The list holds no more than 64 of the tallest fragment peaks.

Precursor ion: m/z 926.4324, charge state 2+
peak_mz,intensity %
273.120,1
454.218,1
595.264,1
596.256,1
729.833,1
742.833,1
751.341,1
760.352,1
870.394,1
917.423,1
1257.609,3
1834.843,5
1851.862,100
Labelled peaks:
ion	m/z
b3+	273.12
b6+	595.26
b14-H2O++	751.34
b14++	760.35
prec-H2O++	917.42
y11+	1257.61
prec+	1851.86
First choice: ASNAHNPPSDRDKESNI, probability 60%; something unlisted, probability 40%

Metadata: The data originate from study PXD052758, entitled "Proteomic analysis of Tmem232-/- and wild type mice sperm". The sample was obtained from Mus musculus. Sample conditions: material: sperm from caudal epididymis; time: 8 weeks old; multiplexed genotypes: Tmem232 knockout and wild type. Peptides were generated by digestion with trypsin. Tandem mass spectra were obtained on timsTOF Pro. These are deconvoluted peaks, so an ion of higher charge, the precursor included, can appear at its 1+ m/z.